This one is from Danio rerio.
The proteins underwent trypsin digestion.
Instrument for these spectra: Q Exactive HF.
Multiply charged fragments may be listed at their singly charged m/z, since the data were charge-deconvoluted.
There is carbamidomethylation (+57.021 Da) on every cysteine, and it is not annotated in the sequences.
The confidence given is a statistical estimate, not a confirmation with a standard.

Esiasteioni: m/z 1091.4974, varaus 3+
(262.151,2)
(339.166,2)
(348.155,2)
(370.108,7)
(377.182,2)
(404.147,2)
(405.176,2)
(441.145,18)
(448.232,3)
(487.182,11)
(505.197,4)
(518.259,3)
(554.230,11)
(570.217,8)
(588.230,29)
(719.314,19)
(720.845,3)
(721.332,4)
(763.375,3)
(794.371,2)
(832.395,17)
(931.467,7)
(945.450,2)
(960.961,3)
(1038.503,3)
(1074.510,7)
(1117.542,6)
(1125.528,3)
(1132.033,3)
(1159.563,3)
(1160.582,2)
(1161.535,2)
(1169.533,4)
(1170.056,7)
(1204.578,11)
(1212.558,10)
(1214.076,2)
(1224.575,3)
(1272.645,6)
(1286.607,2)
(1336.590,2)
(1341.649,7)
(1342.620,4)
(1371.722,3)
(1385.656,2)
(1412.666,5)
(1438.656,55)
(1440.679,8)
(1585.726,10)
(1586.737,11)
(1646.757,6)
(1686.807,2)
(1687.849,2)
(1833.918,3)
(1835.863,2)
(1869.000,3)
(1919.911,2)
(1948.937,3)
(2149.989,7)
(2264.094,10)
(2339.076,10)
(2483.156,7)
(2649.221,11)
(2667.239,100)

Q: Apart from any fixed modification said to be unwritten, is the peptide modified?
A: Yes. Reportable: cyclisation to pyroglutamate on the N-terminus.

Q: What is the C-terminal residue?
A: R, that is, arginine.

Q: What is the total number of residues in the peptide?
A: A total of 29 residues.

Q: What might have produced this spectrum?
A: [Gln->pyro-Glu]-QEYTTPSGYLTESSVSFAHSWVLPAESCR
ID confidence: 99%
Could also be: none

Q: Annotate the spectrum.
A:
m/z 719.314: y6
m/z 832.395: y7
m/z 931.467: y8
m/z 1117.542: y9
m/z 1204.578: y10
m/z 1341.649: y11
m/z 1412.666: y12
m/z 1646.757: y14
m/z 1919.911: y17
m/z 2149.989: y19
m/z 1132.033: y20^2
m/z 2483.156: y22
m/z 2667.239: y24
m/z 404.147: b3
m/z 505.197: b4
m/z 2649.221: y24-H2O
m/z 487.182: b4-H2O
m/z 588.230: b5-H2O
m/z 1212.558: b22-NH3^2
m/z 405.176: internal PSGY
m/z 518.259: internal PSGYL

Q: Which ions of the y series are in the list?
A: y6, y7, y8, y9, y10, y11, y12, y14, y17, y19, y20, y22 and y24.

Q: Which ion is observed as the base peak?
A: mz=2667.239; ion=y24; description=the last 24 residues (PSGYLTESSVSFAHSWVLPAESCR), charge 1+